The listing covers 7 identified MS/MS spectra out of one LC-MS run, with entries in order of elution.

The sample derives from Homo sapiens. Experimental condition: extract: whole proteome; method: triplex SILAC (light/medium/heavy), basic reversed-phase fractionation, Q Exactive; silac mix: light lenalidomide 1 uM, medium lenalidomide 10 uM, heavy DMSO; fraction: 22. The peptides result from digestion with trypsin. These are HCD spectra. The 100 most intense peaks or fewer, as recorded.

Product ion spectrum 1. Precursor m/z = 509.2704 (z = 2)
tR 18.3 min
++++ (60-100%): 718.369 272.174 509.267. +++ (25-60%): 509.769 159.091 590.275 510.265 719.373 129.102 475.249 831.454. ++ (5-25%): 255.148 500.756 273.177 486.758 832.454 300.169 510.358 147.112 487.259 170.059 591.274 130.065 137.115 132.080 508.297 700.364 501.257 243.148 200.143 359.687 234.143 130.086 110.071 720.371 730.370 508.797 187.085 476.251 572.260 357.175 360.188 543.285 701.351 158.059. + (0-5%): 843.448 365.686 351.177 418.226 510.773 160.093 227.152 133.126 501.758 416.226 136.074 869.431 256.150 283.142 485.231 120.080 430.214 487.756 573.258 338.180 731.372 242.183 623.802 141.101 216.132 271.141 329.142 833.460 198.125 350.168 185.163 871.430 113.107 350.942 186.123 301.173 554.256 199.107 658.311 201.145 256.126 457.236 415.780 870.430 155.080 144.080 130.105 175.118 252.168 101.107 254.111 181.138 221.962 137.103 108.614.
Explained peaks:
718.369 y7
272.174 a2
509.267 precursor²⁺
509.769 precursor²⁺ iso1
159.091 Imm-W
590.275 y6
719.373 y7 iso1
129.102 y1-H2O
475.249 y5
831.454 y8
500.756 precursor-NH3²⁺
273.177 a2 iso1
832.454 y8 iso1
300.169 b2
147.112 y1
591.274 y6 iso1
700.364 y7-H2O
501.257 precursor-NH3²⁺ iso1
359.687 y7²⁺
234.143 y2
130.086 y1-NH3
720.371 y7 iso2
476.251 y5 iso1
572.260 y6-H2O
360.188 y7²⁺ iso1
543.285 b4
351.177 y7-NH3²⁺
418.226 y4
160.093 Imm-W iso1
501.758 precursor-NH3²⁺ iso2
416.226 y8²⁺
573.258 y6-H2O iso1
242.183 int IK
216.132 y2-H2O
329.142 int GPSS
833.460 y8 iso2
871.430 b8
301.173 b2 iso1
457.236 y5-H2O
155.080 int GP
130.105 y1-H2O iso1
101.107 Imm-K
Sequences that fit: {"WIKDGPSSK": "confident"}
Precursor neutral mass: 1016.526 Da

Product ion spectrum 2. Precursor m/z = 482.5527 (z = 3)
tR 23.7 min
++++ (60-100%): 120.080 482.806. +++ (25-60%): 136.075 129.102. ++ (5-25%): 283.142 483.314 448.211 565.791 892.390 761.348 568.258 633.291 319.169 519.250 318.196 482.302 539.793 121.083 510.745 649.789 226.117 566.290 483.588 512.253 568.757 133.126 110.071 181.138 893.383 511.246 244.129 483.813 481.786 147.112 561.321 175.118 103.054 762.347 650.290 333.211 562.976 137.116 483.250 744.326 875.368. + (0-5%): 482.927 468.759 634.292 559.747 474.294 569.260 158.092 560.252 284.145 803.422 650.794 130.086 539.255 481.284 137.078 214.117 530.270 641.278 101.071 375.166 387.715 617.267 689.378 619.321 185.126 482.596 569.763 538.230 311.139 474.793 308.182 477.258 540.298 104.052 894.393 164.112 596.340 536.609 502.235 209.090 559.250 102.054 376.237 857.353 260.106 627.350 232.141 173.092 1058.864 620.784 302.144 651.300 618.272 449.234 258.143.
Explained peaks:
120.080 Imm-F
136.075 Imm-Y
283.142 a2
448.211 y4
892.390 y8
761.348 y7
568.258 y10²⁺
633.291 y6
319.169 y3
519.250 y5
121.083 Imm-F iso1
510.745 y9²⁺
649.789 y11²⁺
568.757 y10²⁺ iso1
511.246 y9²⁺ iso1
244.129 int DK
175.118 y1
762.347 y7 iso1
650.290 y11²⁺ iso1
744.326 y7-NH3
875.368 y8-NH3
634.292 y6 iso1
559.747 y10-NH3²⁺
569.260 y10²⁺ iso2
158.092 y1-NH3
560.252 y10-NH3²⁺ iso1
284.145 a2 iso1
650.794 y11²⁺ iso2
137.078 Imm-Y iso1
641.278 y11-NH3²⁺
101.071 Imm-Q
375.166 int DKM
569.763 y10²⁺ iso3
538.230 int YDKM
311.139 b2
104.052 Imm-M
502.235 y9-NH3²⁺
559.250 y10-H2O²⁺
102.054 Imm-E
260.106 int MQ
232.141 y2
302.144 y3-NH3
651.300 y11²⁺ iso3
Sequences that fit: {"FYDKMQNAESGR": "confident"}
Precursor neutral mass: 1444.636 Da

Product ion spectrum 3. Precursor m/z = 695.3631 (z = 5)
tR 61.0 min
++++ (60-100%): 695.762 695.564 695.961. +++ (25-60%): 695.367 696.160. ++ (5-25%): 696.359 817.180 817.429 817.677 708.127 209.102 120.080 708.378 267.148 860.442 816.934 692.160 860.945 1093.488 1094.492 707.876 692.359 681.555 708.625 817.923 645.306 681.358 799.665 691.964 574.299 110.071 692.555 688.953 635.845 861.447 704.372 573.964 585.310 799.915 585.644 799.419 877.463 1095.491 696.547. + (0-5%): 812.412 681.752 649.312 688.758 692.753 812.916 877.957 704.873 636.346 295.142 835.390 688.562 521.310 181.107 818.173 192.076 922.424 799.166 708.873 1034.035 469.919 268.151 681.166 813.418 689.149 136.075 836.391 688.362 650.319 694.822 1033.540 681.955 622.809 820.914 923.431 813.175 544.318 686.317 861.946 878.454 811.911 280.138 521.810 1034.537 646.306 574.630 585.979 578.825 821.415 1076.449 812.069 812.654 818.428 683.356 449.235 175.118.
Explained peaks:
695.762 precursor⁵⁺ iso2
695.564 precursor⁵⁺ iso1
695.961 precursor⁵⁺ iso3
695.367 precursor⁵⁺
209.102 b2
860.442 y15²⁺
692.160 precursor-NH3⁵⁺ iso1
860.945 y15²⁺ iso1
692.359 precursor-NH3⁵⁺ iso2
645.306 b6
691.964 precursor-NH3⁵⁺
574.299 y15³⁺ iso1
110.071 Imm-H
692.555 precursor-NH3⁵⁺ iso3
635.845 y11²⁺
861.447 y15²⁺ iso2
704.372 y12²⁺
573.964 y15³⁺
585.310 b15³⁺
585.644 b15³⁺ iso1
877.463 b15²⁺
812.412 b14-NH3²⁺
812.916 b14-NH3²⁺ iso1
704.873 y12²⁺ iso1
636.346 y11²⁺ iso1
521.310 y9²⁺
181.107 a2
1034.035 b18²⁺ iso1
469.919 y12³⁺
813.418 b14-NH3²⁺ iso2
1033.540 b18²⁺
622.809 b11²⁺
820.914 b14²⁺
544.318 y5
861.946 y15²⁺ iso3
811.911 y14²⁺
280.138 b3
521.810 y9²⁺ iso1
1034.537 b18²⁺ iso2
646.306 b6 iso1
574.630 y15³⁺ iso2
585.979 b15³⁺ iso2
578.825 y10²⁺
821.415 b14²⁺ iso1
175.118 y1
Sequences that fit: {"AHAHLDTGRREPWLLPSQHNDIIRDALGQR": "probable"}
Precursor neutral mass: 3471.779 Da

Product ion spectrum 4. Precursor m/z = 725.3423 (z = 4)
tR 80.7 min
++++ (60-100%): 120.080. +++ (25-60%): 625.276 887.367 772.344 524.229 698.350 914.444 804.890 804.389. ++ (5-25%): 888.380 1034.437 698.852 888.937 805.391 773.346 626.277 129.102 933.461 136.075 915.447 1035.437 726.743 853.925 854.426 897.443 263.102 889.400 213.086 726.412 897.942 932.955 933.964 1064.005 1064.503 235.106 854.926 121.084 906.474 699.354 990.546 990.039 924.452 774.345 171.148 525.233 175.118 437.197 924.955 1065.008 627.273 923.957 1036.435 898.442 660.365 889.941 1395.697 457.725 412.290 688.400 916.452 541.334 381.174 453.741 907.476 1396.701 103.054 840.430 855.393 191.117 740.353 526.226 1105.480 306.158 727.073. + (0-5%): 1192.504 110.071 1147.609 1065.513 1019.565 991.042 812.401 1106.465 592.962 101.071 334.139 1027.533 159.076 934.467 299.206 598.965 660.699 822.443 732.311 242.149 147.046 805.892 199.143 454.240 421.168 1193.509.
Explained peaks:
120.080 Imm-F
625.276 y5
887.367 y7
772.344 y6
524.229 y4
698.350 b13²⁺
804.890 b15²⁺ iso1
804.389 b15²⁺
1034.437 y8
698.852 b13²⁺ iso1
805.391 b15²⁺ iso2
773.346 y6 iso1
626.277 y5 iso1
933.461 b18²⁺ iso1
1035.437 y8 iso1
853.925 b16²⁺
854.426 b16²⁺ iso1
897.443 b17²⁺
263.102 int FD
213.086 int PD
897.942 b17²⁺ iso1
932.955 b18²⁺
933.964 b18²⁺ iso2
1064.005 b20²⁺
1064.503 b20²⁺ iso1
235.106 int FD-CO
854.926 b16²⁺ iso2
121.084 Imm-F iso1
699.354 b13²⁺ iso2
924.452 b18-H2O²⁺ iso1
774.345 y6 iso2
525.233 y4 iso1
175.118 y1
437.197 y3
924.955 b18-H2O²⁺ iso2
1065.008 b20²⁺ iso2
923.957 b18-H2O²⁺
1036.435 y8 iso2
898.442 b17²⁺ iso2
1395.697 b13
412.290 b4
688.400 b6
541.334 b5
1396.701 b13 iso1
1105.480 y9
306.158 y2
1192.504 y10
110.071 Imm-H
1065.513 b20²⁺ iso3
101.071 Imm-Q
334.139 int AFD
159.076 int SA
934.467 b18²⁺ iso3
299.206 b3
805.892 b15²⁺ iso3
421.168 int SAFD
1193.509 y10 iso1
Sequences that fit: {"LGKLEFAQDAHGQPDVSAFDFTSMMR": "confident"}
Precursor neutral mass: 2897.340 Da

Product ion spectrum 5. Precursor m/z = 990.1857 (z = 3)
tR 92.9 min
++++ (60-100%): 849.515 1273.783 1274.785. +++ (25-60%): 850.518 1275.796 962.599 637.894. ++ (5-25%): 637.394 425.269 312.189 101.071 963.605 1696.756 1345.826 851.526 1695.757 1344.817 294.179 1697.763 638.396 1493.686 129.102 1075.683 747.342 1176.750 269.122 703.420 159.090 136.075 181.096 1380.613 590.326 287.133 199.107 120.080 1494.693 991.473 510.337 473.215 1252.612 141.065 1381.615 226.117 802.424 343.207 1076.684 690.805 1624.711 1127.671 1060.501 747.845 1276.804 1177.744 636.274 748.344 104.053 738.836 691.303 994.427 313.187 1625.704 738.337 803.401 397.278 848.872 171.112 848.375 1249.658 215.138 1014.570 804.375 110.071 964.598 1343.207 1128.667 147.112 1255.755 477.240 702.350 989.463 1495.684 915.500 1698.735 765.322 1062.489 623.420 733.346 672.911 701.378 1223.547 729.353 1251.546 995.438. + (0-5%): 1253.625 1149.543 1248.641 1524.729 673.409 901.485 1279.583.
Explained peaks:
849.515 y7
1273.783 y11
1274.785 y11 iso1
850.518 y7 iso1
1275.796 y11 iso2
962.599 y8
637.894 y11²⁺ iso1
637.394 y11²⁺
312.189 int PTL
101.071 Imm-Q
963.605 y8 iso1
1696.756 b14 iso1
1345.826 y12 iso1
851.526 y7 iso2
1695.757 b14
1344.817 y12
294.179 int PTL-H2O
1697.763 b14 iso2
638.396 y11²⁺ iso2
1493.686 b12
129.102 y1-H2O
1075.683 y9
747.342 b12²⁺
269.122 b3-H2O
159.090 Imm-W
136.075 Imm-Y
181.096 int PT-H2O
1380.613 b11
590.326 int PELHL
287.133 b3
199.107 int PT
1494.693 b12 iso1
510.337 y4
473.215 b4
141.065 b2-H2O
1381.615 b11 iso1
1076.684 y9 iso1
690.805 b11²⁺
1624.711 b13
1060.501 b18²⁺
747.845 b12²⁺ iso1
1276.804 y11 iso3
636.274 b5
748.344 b12²⁺ iso2
104.053 Imm-M
738.836 b12-NH3²⁺
691.303 b11²⁺ iso1
994.427 b8
1625.704 b13 iso1
738.337 b12-H2O²⁺
848.872 b14²⁺ iso1
171.112 int PT-CO
848.375 b14²⁺
215.138 int TL
110.071 Imm-H
147.112 y1
1255.755 y11-H2O
477.240 int PELH
1495.684 b12 iso2
915.500 y16-NH3²⁺
765.322 b6
623.420 y5
672.911 y12²⁺
1251.546 b10
995.438 b8 iso1
673.409 y12²⁺ iso1
Sequences that fit: {"GTQWYEQTKEELMAPTLLPELHLLK": "confident"}
Precursor neutral mass: 2967.535 Da

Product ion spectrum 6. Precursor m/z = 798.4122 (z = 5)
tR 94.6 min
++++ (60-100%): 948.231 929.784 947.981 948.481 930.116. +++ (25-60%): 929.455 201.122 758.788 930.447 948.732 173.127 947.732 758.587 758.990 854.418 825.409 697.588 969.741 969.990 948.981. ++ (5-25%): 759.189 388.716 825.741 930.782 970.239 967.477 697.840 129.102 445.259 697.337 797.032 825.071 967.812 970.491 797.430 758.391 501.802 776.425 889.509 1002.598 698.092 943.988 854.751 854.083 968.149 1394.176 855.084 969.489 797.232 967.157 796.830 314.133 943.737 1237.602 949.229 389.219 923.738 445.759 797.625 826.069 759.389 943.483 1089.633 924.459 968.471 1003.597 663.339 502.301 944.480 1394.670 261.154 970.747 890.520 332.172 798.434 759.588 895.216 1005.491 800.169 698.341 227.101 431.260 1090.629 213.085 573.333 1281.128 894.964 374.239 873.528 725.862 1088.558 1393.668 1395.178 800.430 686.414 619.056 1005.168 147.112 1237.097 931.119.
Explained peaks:
929.784 y24³⁺ iso1
930.116 y24³⁺ iso2
929.455 y24³⁺
201.122 b2
758.788 y33⁵⁺ iso2
930.447 y24³⁺ iso3
173.127 a2
758.587 y33⁵⁺ iso1
758.990 y33⁵⁺ iso3
854.418 y22³⁺ iso1
825.409 y21³⁺ iso1
825.741 y21³⁺ iso2
129.102 y1-H2O
825.071 y21³⁺
758.391 y33⁵⁺
854.751 y22³⁺ iso2
854.083 y22³⁺
1394.176 y24²⁺ iso1
855.084 y22³⁺ iso3
967.157 y25³⁺
1237.602 y21²⁺ iso1
826.069 y21³⁺ iso3
1089.633 b10
1394.670 y24²⁺ iso2
261.154 y2
1090.629 b10 iso1
374.239 y3
1393.668 y24²⁺
1395.178 y24²⁺ iso3
147.112 y1
1237.097 y21²⁺
Sequences that fit: {"ISPDTVLHLILPESPGSHEESREYSLEEVKELLNK": "probable"}
Precursor neutral mass: 3987.025 Da

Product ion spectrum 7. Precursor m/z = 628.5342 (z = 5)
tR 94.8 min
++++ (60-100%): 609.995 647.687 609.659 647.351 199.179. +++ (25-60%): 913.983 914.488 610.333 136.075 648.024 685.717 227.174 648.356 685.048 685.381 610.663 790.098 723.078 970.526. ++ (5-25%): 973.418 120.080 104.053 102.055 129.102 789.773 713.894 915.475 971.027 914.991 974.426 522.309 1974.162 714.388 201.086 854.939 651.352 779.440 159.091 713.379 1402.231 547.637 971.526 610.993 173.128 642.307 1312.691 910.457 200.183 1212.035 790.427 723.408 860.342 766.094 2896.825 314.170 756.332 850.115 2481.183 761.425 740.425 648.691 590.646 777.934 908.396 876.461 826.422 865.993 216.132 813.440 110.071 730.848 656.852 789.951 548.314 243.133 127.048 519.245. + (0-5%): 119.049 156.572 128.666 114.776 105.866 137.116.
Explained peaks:
609.995 y15³⁺ iso1
647.687 y16³⁺ iso1
609.659 y15³⁺
647.351 y16³⁺
199.179 a2
913.983 b17²⁺
914.488 b17²⁺ iso1
610.333 y15³⁺ iso2
136.075 Imm-Y
648.024 y16³⁺ iso2
685.717 y17³⁺ iso2
227.174 b2
648.356 y16³⁺ iso3
685.048 y17³⁺
685.381 y17³⁺ iso1
610.663 y15³⁺ iso3
970.526 y16²⁺
973.418 b9
104.053 Imm-M
102.055 Imm-E
971.027 y16²⁺ iso1
914.991 b17²⁺ iso2
974.426 b9 iso1
522.309 y4
201.086 int AE
651.352 y5
779.440 y6
713.379 y11²⁺
547.637 y13³⁺
971.526 y16²⁺ iso2
642.307 b6
1312.691 b12
200.183 a2 iso1
314.170 int AEL
761.425 y6-H2O
590.646 y14³⁺
876.461 y14-H2O²⁺
216.132 int SK
110.071 Imm-H
656.852 y10²⁺
243.133 int EL
Sequences that fit: {"LIANDDMAELLLGESKLEQYLKEHPLR": "probable"}
Precursor neutral mass: 3137.635 Da